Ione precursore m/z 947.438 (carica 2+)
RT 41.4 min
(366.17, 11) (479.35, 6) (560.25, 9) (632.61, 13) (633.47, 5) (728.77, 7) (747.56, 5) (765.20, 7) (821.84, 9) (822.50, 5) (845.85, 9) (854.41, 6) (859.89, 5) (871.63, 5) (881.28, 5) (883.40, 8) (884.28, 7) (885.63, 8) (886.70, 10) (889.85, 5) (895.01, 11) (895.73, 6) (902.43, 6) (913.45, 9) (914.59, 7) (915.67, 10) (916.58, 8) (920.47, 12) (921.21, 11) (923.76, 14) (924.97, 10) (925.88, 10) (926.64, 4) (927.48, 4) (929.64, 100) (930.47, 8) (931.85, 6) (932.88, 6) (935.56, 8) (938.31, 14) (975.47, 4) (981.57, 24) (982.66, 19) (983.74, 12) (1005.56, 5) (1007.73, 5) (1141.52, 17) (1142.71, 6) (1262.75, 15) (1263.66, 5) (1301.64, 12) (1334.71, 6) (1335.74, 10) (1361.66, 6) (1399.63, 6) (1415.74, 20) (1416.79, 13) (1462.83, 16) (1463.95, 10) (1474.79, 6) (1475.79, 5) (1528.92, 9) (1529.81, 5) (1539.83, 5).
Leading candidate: [Formyl]-SHLLNC[Carbamidomethyl]C[Carbamidomethyl]PHDVLSGTR - 0.75; S[Formyl]HLLNC[Carbamidomethyl]C[Carbamidomethyl]PHDVLSGTR - 0.15
Protein match: Putative RNA-binding protein Luc7-like 2 (LUC7L2, Q9Y383)
Location: 38-53
Explained peaks for the leading candidate: y9 981.57, y12 1415.74, y9 13C 982.66, y10 1141.52, b10 1262.75, precursor-H2O++ 938.31, y12 13C 1416.79, y6 632.61, y11 1301.64, b3 366.17, y13 1528.92, b7 913.45, y14++ 821.84, y13++ 765.20, b12 1474.79, y10 13C 1142.71, b11 1361.66, b4 479.35, y7 747.56, b10 13C 1263.66, b12 13C 1475.79, y6 13C 633.47, y13 13C 1529.81

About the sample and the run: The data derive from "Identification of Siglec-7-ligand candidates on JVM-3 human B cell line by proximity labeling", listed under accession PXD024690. Origin (species): Homo sapiens. Proximity labeling was used to identify Siglec-7 counterreceptor proteins on the chronic lymphocytic leukemia B cell line JVM-3. Cells were labeled with peroxidase-complexed wild-type Siglec-7-Fc or the binding-deficient Siglec-7(R124A)-Fc control, and biotinylated proteins were captured and identified by LC-MS/MS. Conditions of this sample: strain: JVM-3; material: cells; treatment: Siglec-7(R124A)-Fc binding-deficient control bait; extract: streptavidin pull-down of proximity-biotinylated proteins. The protein sample was treated with trypsin for digestion. Acquired on LTQ Orbitrap Elite with CID. Low-resolution MS/MS; allow 0.5 m/z on fragment masses.